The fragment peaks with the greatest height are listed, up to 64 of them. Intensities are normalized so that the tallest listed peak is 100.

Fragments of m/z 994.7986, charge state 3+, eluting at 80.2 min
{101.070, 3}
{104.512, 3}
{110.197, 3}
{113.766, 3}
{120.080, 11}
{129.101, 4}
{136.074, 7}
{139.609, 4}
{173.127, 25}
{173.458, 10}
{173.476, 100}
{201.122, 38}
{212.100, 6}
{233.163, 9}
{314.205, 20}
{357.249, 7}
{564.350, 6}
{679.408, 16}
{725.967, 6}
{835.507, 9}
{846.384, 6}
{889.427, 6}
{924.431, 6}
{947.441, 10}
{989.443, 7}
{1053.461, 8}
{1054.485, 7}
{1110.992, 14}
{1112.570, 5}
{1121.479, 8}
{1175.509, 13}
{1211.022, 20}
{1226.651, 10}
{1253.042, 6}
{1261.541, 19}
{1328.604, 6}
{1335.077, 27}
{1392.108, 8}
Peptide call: SLLFTAEDEEAC[Carbamidomethyl]C[Carbamidomethyl]MVNNYRPPQPLK
Posterior probability: 0.90
Modifications: carbamidomethylation on C12 and carbamidomethylation on C13
Chemical formula: C128H200N34O42S3
Calculated mass: 2981.3722 Da
Precursor mass error: +0.6 ppm
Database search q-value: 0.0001
Observed mass: 2981.374 Da
Identified fragments: 357.249: y3 | 679.408: y6 | 835.507: y7 | 1226.651: y10 | 924.431: y15²⁺ | 1053.461: y17²⁺ | 1110.992: y18²⁺ | 1175.509: y19²⁺ | 1211.022: y20²⁺ | 1261.541: y21²⁺ | 1335.077: y22²⁺ | 201.122: b2 | 314.205: b3 | 129.101: y1-H2O | 1253.042: y21-NH3²⁺ | 173.127: a2 | 101.070: imm(Q) | 120.080: imm(F) | 136.074: imm(Y)

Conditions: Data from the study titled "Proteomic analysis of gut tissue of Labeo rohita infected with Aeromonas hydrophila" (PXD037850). The sample was prepared from Labeo rohita. The sample: material: intestine tissue; treatment: vehicle (PBS injection); time: 48 hours post infection. Protease used: trypsin. Acquired on Orbitrap Fusion with HCD.